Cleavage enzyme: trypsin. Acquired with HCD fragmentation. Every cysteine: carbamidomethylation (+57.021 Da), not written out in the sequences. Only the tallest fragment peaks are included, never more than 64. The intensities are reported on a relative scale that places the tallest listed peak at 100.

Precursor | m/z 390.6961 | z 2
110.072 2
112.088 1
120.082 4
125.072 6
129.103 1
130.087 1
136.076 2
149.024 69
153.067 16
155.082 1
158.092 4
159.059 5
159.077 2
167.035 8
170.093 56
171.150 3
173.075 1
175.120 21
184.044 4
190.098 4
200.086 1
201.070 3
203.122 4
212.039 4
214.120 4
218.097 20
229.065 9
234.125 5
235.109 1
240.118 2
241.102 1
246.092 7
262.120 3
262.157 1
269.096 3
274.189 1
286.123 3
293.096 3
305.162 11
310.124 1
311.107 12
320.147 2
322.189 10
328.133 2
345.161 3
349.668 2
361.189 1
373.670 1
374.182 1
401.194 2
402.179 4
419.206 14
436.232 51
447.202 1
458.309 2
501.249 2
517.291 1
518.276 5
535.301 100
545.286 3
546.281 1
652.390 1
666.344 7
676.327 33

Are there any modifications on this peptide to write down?
No, none.

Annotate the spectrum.
- y1, 175.120
- y2, 322.189
- y3, 436.232
- y4, 535.301
- y5, 666.344
- b2, 246.092
- b3, 345.161
- y1-NH3, 158.092
- y2-NH3, 305.162
- y3-NH3, 419.206
- y4-H2O, 517.291
- y4-NH3, 518.276
- b2-NH3, 229.065
- b3-NH3, 328.133
- a2, 218.097
- internal-VN, 214.120
- internal-NF-CO, 234.125
- internal-NF, 262.120
- internal-VNF, 361.189
- imm(R-NH3), 112.088
- imm(F), 120.082

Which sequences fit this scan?
NMVNFR
Match confidence: 0.99